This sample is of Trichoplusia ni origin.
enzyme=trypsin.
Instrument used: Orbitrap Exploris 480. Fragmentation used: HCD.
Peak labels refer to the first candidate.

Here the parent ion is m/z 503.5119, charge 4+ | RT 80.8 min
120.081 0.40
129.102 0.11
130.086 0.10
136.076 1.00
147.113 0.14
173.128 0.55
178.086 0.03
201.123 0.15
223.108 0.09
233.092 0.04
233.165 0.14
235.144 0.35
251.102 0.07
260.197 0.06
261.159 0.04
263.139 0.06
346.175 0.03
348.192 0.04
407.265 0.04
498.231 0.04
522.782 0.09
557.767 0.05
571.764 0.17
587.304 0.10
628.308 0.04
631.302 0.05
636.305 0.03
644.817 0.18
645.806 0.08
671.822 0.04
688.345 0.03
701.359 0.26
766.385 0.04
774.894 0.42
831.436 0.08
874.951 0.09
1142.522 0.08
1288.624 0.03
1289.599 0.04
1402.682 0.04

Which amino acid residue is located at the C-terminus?
Lysine, written K.

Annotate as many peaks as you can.
y1 147.11 | y2 260.20 | y3 407.27 | y8^2+ 522.78 | y9^2+ 587.30 | y10 1288.62 | y10^2+ 644.82 | y11^2+ 701.36 | y12^2+ 774.89 | y13^2+ 831.44 | y14^2+ 874.95 | b2 263.14 | y1-18 129.10 | y1-17 130.09 | y10-17^2+ 636.31 | y12-17^2+ 766.39 | a2 235.14 | int. SL-28 173.13 | int. SL 201.12 | int. YS-28 223.11 | int. YS-18 233.09 | int. LF-28 233.17 | int. YS 251.10 | int. LF 261.16 | int. SLF 348.19 | imm(F) 120.08 | imm(Y) 136.08

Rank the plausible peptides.
VYSLFLDEHRSEQFLK
Reliability: near certain

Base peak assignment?
m/z 136.076 is due to imm(Y), that is, the immonium ion of tyrosine.

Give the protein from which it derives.
RuvB-like helicase (LOC113508933, A0A7E5X5W2), residues 428 to 443.

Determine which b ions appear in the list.
b2.

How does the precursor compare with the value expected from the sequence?
m/z (calc) = 503.5125; error = -1.3 ppm.